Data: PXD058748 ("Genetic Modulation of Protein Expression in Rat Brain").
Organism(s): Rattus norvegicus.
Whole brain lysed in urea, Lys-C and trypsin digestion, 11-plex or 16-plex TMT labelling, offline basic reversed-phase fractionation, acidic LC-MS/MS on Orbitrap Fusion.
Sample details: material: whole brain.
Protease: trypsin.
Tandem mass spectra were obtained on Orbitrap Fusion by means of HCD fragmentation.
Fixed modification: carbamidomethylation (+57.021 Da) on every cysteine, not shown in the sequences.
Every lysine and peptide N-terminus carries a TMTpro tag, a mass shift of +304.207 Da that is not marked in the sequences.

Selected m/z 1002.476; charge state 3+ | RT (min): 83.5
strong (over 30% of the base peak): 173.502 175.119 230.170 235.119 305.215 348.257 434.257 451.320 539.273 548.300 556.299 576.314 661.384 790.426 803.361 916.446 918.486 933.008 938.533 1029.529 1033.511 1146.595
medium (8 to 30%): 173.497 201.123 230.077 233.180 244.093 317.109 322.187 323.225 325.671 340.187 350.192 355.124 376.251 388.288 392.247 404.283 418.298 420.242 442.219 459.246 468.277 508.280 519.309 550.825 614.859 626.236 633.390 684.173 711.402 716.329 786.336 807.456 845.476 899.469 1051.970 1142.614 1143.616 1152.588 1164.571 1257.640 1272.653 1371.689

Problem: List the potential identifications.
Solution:
- ENLEQDLGDDNSNDLLLSCPHFR 99%

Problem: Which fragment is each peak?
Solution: 556.30: y4, 1033.51: b6, 916.45: y7, 790.43: b4, 803.36: y6, 1029.53: y8, 661.38: b3, 175.12: y1, 548.30: b2, 305.22: intact tag, 1146.60: b7, 434.26: b1, 918.49: b5, 235.12: internal PH, 539.27: y4-NH3, 716.33: y5, 442.22: y3-NH3, 1143.62: y9+i, 1142.61: y9, 633.39: a3, 230.08: internal DN, 317.11: internal DNS, 322.19: y2, 244.09: internal QD, 201.12: internal LS, 1257.64: y10, 1371.69: y11, 786.34: y6-NH3, 459.25: y3

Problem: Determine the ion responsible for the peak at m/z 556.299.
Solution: The ion observed at m/z 556.299 is y4. It represents the last 4 residues (PHFR), charge 1+.

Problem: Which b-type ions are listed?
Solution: b1, b2, b3, b4, b5, b6 and b7.

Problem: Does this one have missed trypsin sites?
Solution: There are none.